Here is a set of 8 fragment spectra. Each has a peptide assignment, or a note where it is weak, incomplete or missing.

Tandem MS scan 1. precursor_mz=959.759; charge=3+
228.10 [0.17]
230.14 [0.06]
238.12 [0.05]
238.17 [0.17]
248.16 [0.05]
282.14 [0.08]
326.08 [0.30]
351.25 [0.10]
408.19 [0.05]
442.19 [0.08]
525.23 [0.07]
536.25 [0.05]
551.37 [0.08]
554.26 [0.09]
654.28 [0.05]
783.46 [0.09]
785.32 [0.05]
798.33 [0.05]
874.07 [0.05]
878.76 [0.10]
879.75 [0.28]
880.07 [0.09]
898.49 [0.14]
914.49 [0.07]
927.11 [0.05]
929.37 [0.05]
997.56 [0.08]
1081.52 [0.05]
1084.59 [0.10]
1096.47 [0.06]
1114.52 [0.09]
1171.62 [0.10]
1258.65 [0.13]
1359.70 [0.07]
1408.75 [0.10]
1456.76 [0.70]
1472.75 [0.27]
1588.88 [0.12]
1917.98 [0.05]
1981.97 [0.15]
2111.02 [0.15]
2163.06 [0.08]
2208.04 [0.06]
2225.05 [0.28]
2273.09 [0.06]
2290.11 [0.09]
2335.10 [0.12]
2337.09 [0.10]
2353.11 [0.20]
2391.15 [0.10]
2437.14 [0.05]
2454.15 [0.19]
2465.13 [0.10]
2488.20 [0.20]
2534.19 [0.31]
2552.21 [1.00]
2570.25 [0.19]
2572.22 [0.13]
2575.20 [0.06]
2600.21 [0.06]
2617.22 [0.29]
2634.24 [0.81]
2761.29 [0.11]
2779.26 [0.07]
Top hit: S[+79.9663]GTPTQDEMM[+15.9949]DK[+4.0251]PTSSSVDTMSLLSK[+4.0251]
Match probability: 50%
Not ruled out: SGT[+79.9663]PTQDEMM[+15.9949]DK[+4.0251]PTSSSVDTMSLLSK[+4.0251] [45%]
The fragments leave the site open.
Labelled peaks, assuming the first: {"238.17": "y2", "351.25": "y3", "551.37": "y5", "783.46": "y7", "898.49": "y8", "997.56": "y9", "1084.59": "y10", "1171.62": "y11", "1258.65": "y12", "1359.70": "y13", "1456.76": "y14", "1588.88": "y15", "1981.97": "y18", "2111.02": "y19", "2552.21": "y23", "326.08": "b3", "1917.98": "y18-CH4SO", "2208.04": "y20-H2O", "2290.11": "y21-CH4SO", "2337.09": "y21-NH3", "2391.15": "y22-CH4SO", "2437.14": "y22-H2O", "2488.20": "y23-CH4SO", "2534.19": "y23-H2O", "228.10": "b3-H3PO4", "554.26": "b6-H3PO4", "798.33": "b8-H3PO4", "929.37": "b9-H3PO4", "248.16": "DK[+4.0251] internal", "442.19": "PTQD internal"}

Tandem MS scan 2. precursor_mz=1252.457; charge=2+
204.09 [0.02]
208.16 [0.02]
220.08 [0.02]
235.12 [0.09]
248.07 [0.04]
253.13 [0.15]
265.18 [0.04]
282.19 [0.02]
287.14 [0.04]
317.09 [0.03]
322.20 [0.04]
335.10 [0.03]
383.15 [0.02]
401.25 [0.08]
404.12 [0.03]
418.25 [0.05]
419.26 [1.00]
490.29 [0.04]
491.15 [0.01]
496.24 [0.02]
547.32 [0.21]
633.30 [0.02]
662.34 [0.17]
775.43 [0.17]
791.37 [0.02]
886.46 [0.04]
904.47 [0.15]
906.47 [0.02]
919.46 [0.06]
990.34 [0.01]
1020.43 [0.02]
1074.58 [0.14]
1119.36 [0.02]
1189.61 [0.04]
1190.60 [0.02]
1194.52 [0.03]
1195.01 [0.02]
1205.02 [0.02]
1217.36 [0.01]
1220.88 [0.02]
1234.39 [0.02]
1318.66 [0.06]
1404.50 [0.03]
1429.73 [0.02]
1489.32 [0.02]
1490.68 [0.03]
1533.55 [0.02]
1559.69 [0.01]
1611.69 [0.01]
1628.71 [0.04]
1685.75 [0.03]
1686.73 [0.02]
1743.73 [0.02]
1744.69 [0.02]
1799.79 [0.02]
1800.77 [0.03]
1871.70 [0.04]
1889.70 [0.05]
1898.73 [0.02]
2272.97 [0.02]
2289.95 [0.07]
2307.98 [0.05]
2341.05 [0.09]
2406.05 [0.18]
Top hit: C[+57.0215]SSS[+79.9663]SGGGSS[+79.9663]GDEDGLELDGAPGGGK[+4.0251]
Match probability: 25%
Not ruled out: C[+57.0215]SSSS[+79.9663]GGGSS[+79.9663]GDEDGLELDGAPGGGK[+4.0251] [20%]; C[+57.0215]SSS[+79.9663]SGGGS[+79.9663]SGDEDGLELDGAPGGGK[+4.0251] [15%]; C[+57.0215]SSSS[+79.9663]GGGS[+79.9663]SGDEDGLELDGAPGGGK[+4.0251] [15%]; anything else [25%]
The fragments leave the site open.
Labelled peaks, assuming the first: {"208.16": "y2", "265.18": "y3", "322.20": "y4", "419.26": "y5", "490.29": "y6", "547.32": "y7", "662.34": "y8", "775.43": "y9", "904.47": "y10", "1074.58": "y12", "1189.61": "y13", "1318.66": "y14", "248.07": "b2", "335.10": "b3", "886.46": "y10-H2O", "317.09": "b3-H2O", "404.12": "b4-H3PO4", "491.15": "b5-H3PO4", "220.08": "a2"}

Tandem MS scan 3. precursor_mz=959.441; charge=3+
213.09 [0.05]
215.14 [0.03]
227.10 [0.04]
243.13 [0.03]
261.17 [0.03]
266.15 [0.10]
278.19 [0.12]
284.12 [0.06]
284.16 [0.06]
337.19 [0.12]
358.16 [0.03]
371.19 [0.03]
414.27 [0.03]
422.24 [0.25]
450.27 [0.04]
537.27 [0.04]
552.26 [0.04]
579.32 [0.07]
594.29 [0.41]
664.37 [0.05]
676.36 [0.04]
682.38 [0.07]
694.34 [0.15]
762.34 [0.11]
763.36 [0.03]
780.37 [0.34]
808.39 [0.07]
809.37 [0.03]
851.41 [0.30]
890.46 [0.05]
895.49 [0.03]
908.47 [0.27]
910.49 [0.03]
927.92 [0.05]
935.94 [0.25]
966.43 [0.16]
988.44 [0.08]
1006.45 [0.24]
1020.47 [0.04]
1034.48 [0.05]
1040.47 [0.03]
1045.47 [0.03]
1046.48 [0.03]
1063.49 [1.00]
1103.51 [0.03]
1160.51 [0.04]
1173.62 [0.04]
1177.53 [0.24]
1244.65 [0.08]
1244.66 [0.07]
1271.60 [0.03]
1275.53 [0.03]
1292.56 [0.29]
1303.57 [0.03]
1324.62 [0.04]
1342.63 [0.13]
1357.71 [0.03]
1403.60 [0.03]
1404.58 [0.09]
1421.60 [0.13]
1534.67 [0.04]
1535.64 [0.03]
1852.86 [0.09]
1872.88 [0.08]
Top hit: ITSIS[+79.9663]PTPEPPAALEDNPDAWGDGSPR[+6.0201]
Match probability: 65%
Not ruled out: ITS[+79.9663]ISPTPEPPAALEDNPDAWGDGSPR[+6.0201] [20%]; ITSISPT[+79.9663]PEPPAALEDNPDAWGDGSPR[+6.0201] [10%]
The fragments leave the site open.
Labelled peaks, assuming the first: {"278.19": "y2", "422.24": "y4", "537.27": "y5", "594.29": "y6", "780.37": "y7", "851.41": "y8", "966.43": "y9", "1063.49": "y10", "1177.53": "y11", "1292.56": "y12", "1421.60": "y13", "1534.67": "y14", "935.94": "y18++", "215.14": "b2", "1006.45": "b9", "1103.51": "b10", "1271.60": "b12", "1342.63": "b13", "261.17": "y2-NH3", "1045.47": "y10-H2O", "1160.51": "y11-NH3", "1275.53": "y12-NH3", "1403.60": "y13-H2O", "1404.58": "y13-NH3", "1852.86": "y18-H2O", "1040.47": "y20-NH3++", "284.16": "b3-H2O", "682.38": "b7-H3PO4", "762.34": "b7-H2O", "908.47": "b9-H3PO4", "988.44": "b9-H2O", "1173.62": "b12-H3PO4", "1244.65": "b13-H3PO4", "1324.62": "b13-H2O", "213.09": "PD internal", "227.10": "PE internal", "243.13": "LE internal", "266.15": "PPA internal", "284.12": "PDA internal", "337.19": "PPAA internal", "358.16": "LED internal", "450.27": "PPAAL internal"}

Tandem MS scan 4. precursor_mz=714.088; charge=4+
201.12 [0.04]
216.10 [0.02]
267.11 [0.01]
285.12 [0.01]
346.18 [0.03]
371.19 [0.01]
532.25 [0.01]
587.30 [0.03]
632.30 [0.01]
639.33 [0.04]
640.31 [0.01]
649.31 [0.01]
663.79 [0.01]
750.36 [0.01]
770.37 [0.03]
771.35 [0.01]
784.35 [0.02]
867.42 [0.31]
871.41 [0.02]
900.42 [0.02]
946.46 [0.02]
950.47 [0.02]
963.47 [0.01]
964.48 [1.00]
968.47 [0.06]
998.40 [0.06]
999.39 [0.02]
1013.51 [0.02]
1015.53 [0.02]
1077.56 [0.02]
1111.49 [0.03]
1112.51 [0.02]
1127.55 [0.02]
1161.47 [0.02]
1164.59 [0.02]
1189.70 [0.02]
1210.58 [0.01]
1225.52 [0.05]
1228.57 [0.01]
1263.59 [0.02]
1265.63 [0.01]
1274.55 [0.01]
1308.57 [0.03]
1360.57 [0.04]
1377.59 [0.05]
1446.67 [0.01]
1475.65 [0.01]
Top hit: LSYPPHSVS[+79.9663]PTDINTSLPPMSSFHR[+6.0201]
Match probability: 55%
Not ruled out: LSYPPHSVSPT[+79.9663]DINTSLPPMSSFHR[+6.0201] [20%]; LSYPPHS[+79.9663]VSPTDINTSLPPMSSFHR[+6.0201] [10%]
The fragments leave the site open.
Labelled peaks, assuming the first: {"639.33": "y5", "770.37": "y6", "867.42": "y7", "964.48": "y8", "1077.56": "y9", "1164.59": "y10", "1265.63": "y11", "201.12": "b2", "946.46": "y8-H2O", "346.18": "b3-H2O", "950.47": "b9-H3PO4", "1263.59": "b12-H3PO4", "632.30": "b12-H3PO4++", "216.10": "NT internal"}

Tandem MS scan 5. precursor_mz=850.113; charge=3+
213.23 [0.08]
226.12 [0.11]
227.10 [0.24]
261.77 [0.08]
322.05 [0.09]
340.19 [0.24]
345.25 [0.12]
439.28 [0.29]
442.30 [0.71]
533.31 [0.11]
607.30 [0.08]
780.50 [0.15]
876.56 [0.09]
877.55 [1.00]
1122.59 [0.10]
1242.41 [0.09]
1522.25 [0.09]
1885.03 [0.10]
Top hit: GIPLATGDTS[+79.9663]PEPELLPGAPLPPPK[+4.0251]
Match probability: 45%
Not ruled out: GIPLATGDT[+79.9663]SPEPELLPGAPLPPPK[+4.0251] [5%]; GIPLAT[+79.9663]GDTSPEPELLPGAPLPPPK[+4.0251] [5%]; anything else [45%]
The fragments leave the site open.
Labelled peaks, assuming the first: {"345.25": "y3", "442.30": "y4", "780.50": "y8", "877.55": "y9", "439.28": "y9++", "226.12": "PGA internal", "227.10": "PE internal", "340.19": "PEL internal", "533.31": "PGAPLP internal"}

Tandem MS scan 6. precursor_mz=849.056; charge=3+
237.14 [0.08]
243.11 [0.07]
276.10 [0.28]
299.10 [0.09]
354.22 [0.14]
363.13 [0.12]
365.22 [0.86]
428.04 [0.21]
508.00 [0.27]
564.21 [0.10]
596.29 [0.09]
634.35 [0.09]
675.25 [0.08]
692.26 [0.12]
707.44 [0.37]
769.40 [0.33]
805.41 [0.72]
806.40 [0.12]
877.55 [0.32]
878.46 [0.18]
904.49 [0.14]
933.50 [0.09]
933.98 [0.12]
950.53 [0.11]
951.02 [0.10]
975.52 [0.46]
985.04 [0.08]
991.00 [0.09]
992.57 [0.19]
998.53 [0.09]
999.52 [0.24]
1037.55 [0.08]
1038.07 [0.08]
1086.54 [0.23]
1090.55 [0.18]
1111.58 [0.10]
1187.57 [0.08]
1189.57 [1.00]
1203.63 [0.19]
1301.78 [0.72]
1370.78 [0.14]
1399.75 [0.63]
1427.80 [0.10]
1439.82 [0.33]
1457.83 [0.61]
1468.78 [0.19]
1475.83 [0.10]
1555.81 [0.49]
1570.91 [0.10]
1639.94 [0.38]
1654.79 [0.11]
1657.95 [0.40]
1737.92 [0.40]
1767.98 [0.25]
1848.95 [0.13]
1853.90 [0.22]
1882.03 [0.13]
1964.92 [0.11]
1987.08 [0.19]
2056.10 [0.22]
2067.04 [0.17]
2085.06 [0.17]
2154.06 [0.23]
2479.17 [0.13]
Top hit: AGM[+15.9949]SSNQSISS[+79.9663]PVLDAVPR[+6.0201]T[+79.9663]PSR[+6.0201]
Match probability: 80%
Not ruled out: AGM[+15.9949]SSNQS[+79.9663]ISSPVLDAVPR[+6.0201]T[+79.9663]PSR[+6.0201] [10%]; AGM[+15.9949]SSNQSIS[+79.9663]SPVLDAVPR[+6.0201]T[+79.9663]PSR[+6.0201] [5%]
The fragments leave the site open.
Labelled peaks, assuming the first: {"365.22": "y3", "805.41": "y6", "904.49": "y7", "975.52": "y8", "1090.55": "y9", "1203.63": "y10", "1399.75": "y12", "1853.90": "y16", "276.10": "b3", "363.13": "b4", "564.21": "b6", "692.26": "b7", "707.44": "y6-H3PO4", "354.22": "y6-H3PO4++", "877.55": "y8-H3PO4", "992.57": "y9-H3PO4", "1301.78": "y12-H3PO4", "1468.78": "y13-H3PO4", "1555.81": "y14-H3PO4", "1964.92": "y17-NH3", "999.52": "y18-H3PO4++", "2085.06": "y19-H3PO4", "675.25": "b7-NH3", "243.11": "NQ internal"}

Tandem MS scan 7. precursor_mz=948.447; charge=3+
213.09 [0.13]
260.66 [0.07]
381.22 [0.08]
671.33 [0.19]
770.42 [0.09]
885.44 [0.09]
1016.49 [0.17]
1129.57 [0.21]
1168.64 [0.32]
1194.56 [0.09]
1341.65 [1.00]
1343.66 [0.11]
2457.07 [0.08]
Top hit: LPPLNSDIGGSS[+79.9663]ANVPDLMDEFIAER[+6.0201]
Match probability: 20%
Not ruled out: LPPLNSDIGGS[+79.9663]SANVPDLMDEFIAER[+6.0201] [20%]; LPPLNS[+79.9663]DIGGSSANVPDLMDEFIAER[+6.0201] [20%]; anything else [40%]
The fragments leave the site open.
Labelled peaks, assuming the first: {"381.22": "y3", "770.42": "y6", "885.44": "y7", "1016.49": "y8", "1129.57": "y9", "1341.65": "y11", "671.33": "y11++", "213.09": "PD internal"}

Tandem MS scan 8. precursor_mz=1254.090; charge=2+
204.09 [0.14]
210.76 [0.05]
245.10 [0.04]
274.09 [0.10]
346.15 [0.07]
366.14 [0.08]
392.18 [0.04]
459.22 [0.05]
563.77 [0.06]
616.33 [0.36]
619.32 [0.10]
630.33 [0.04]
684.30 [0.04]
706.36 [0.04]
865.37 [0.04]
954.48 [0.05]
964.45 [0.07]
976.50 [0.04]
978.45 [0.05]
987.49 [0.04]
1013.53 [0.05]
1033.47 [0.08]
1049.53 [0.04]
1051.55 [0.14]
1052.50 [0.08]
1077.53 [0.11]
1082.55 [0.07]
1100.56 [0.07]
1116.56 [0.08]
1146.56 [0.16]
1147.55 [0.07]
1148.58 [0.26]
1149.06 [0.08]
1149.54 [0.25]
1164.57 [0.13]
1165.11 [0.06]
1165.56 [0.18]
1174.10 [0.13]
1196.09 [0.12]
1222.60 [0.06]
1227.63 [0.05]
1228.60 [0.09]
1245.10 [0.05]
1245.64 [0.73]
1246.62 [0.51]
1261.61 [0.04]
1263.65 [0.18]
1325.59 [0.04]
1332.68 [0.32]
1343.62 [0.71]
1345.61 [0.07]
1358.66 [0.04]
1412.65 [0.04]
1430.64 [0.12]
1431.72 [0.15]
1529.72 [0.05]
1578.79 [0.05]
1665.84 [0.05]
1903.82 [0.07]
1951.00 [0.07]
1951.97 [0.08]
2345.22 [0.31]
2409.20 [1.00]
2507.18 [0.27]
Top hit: IPM[+15.9949]TPTSSFVSPPPPTAS[+79.9663]PHSNR[+6.0201]
Match probability: 85%
Not ruled out: IPM[+15.9949]TPTSSFVSPPPPT[+79.9663]ASPHSNR[+6.0201] [5%]
The fragments leave the site open.
Labelled peaks, assuming the first: {"616.33": "y5", "1343.62": "y12", "1430.64": "y13", "1529.72": "y14", "459.22": "b4", "978.45": "b9", "1077.53": "b10", "1164.57": "b11", "1261.61": "b12", "1358.66": "b13", "954.48": "y9-H3PO4", "1051.55": "y10-H3PO4", "1148.58": "y11-H3PO4", "1245.64": "y12-H3PO4", "1325.59": "y12-H2O", "1332.68": "y13-H3PO4", "1412.65": "y13-H2O", "1431.72": "y14-H3PO4", "1578.79": "y15-H3PO4", "1665.84": "y16-H3PO4", "1951.00": "y19-H3PO4", "1013.53": "b10-CH4SO", "1100.56": "b11-CH4SO", "1146.56": "b11-H2O", "1049.53": "a10", "1245.10": "p-H2O++", "2507.18": "p", "346.15": "PM[+15.9949]T internal"}

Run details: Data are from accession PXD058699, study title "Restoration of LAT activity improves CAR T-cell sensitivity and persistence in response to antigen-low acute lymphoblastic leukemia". The sample is from Homo sapiens. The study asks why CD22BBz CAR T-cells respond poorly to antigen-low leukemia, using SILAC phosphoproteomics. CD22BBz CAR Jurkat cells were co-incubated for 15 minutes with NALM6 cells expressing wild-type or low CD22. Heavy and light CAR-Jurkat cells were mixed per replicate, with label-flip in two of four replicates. The protease here was trypsin. Recorded on Q Exactive HF-X. Peaks come from MaxQuant's processed lists, in which most multiply charged fragments are given as 1+.